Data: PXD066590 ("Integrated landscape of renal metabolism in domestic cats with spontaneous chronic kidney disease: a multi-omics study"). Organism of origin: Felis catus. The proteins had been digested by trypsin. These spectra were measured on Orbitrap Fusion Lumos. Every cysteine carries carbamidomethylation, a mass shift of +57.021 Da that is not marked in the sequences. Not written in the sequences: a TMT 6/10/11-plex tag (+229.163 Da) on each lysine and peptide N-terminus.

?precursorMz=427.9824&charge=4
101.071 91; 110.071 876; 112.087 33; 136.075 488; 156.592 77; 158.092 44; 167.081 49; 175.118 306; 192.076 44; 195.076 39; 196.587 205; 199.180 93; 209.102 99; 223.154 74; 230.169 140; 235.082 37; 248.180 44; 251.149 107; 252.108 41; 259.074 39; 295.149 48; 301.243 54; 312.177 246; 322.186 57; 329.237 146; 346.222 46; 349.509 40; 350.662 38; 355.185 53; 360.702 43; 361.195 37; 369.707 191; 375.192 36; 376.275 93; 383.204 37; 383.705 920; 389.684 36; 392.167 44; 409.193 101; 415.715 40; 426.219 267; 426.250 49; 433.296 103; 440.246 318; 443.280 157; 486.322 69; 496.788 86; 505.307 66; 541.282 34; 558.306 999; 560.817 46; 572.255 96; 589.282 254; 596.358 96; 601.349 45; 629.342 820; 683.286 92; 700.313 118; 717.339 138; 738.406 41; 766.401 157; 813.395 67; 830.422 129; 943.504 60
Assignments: {"b3": 558.306, "b5(2+)": 383.705, "imm(H)": 110.071, "b4": 629.342, "imm(Y)": 136.075, "b6(2+)": 440.246, "y1": 175.118, "y3": 426.219, "y4": 589.282, "y2": 312.177, "b2": 443.280, "b5": 766.401, "b1": 329.237, "tag ion": 230.169, "y5": 717.339, "y6": 830.422, "y5-17": 700.313, "int(HL)": 251.149, "y3-17": 409.193, "int(AH)": 209.102, "y4-17": 572.255, "imm(Q)": 101.071, "b7(2+)": 496.788, "y2(2+)": 156.592, "int(HL-28)": 223.154, "y6-17": 813.395, "y7": 943.504, "int(AHL)": 322.186, "a1": 301.243, "b2-17": 426.250, "b8(2+)": 560.817, "a4": 601.349, "y1-17": 158.092, "a5": 738.406, "int(NH)": 252.108, "y6(2+)": 415.715, "y5-17(2+)": 350.662, "b5-17(2+)": 375.192, "b3-17": 541.282, "imm(R-17)": 112.087}
Putative peptide: VNDAHLLQYNHR (99%)
Mods: only the fixed ones
Calculated mass: 1707.9008 Da
Share of listed intensity explained: 83%
Cleavages seen: 11 of 11
Source protein: Galectin (LGALS3, A0ABI7Z349)
Organism: Felis catus